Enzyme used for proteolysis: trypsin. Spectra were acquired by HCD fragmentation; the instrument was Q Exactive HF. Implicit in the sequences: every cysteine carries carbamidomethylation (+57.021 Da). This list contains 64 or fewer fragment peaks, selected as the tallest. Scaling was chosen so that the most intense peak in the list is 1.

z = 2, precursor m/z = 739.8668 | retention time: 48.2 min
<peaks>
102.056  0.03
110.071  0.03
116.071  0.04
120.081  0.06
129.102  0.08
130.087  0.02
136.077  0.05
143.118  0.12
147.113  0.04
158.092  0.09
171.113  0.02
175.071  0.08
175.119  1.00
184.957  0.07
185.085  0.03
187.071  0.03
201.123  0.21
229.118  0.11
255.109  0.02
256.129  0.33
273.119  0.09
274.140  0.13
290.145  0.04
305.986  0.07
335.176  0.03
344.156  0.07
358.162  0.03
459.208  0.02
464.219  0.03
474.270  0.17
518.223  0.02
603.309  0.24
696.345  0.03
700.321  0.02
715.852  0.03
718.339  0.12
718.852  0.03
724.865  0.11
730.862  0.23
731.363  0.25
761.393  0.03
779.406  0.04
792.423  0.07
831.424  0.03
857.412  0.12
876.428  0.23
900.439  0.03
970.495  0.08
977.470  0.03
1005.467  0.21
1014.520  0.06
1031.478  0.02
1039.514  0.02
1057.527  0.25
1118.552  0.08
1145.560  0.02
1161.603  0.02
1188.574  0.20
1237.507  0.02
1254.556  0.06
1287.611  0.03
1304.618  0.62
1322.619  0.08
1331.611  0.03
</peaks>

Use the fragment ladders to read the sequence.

With m/z 739.8668 and charge 2+, the precursor has a neutral mass of 1477.719 Da.

The y ladder begins at 19.018 (water plus a proton) and is read from the C-terminus:
y1 175.119: +156.101 = R
y2 290.145: +115.026 = D
y4 474.270: +184.125 = a gap consistent with A + L/I
y5 603.309: +129.039 = E
y6 718.339: +115.030 = D
From the last y ion up to MH+: 760.39 = a gap that this step does not resolve

b series read N-terminus first; origin at a proton (1.007):
b2 175.071: +174.064 = possibly S + S
b3 274.140: +99.069 = V
b? 761.393: +487.253 = a gap that this step does not resolve
b? 876.428: +115.035 = D
b? 1005.467: +129.039 = E
b? 1118.552: +113.085 = L/I
b? 1304.618: +186.066 = a gap consistent with W, or A + D, or E + G
Subtract the last b ion from the whole peptide (MH+, less water): 156.10 = R

Between the cleavages of b 1118.552 and y 290.145, by the precursor mass: 71.04 = A

Combined: <174.064>V<487.253>DELADR. These steps give only the mass of each gap. Any L could be I.

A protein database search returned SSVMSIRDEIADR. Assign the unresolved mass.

- SS: calculated 174.064, observed 174.064
- MSIR: calculated 487.258, observed 487.253
Calculated mass 1477.719 Da; observed 1477.719 Da.

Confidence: 99%
Marked peaks:
- immonium E, 102.056
- y1-NH3, 158.092
- b2, 175.071
- y1, 175.119
- int(AD), 187.071
- int(SI), 201.123
- b3-H2O, 256.129
- y2-NH3, 273.119
- b3, 274.140
- y2, 290.145
- y3-NH3, 344.156
- int(DEI), 358.162
- y4, 474.270
- y5, 603.309
- y12++, 696.345
- y6-H2O, 700.321
- y6, 718.339
- precursor-H2O++, 730.862
- precursor-NH3++, 731.363
- b7, 761.393
- y7-NH3, 857.412
- b8, 876.428
- y8-NH3, 970.495
- a9, 977.470
- b9, 1005.467
- y9-NH3, 1057.527
- b10, 1118.552
- y10-NH3, 1188.574
- b12, 1304.618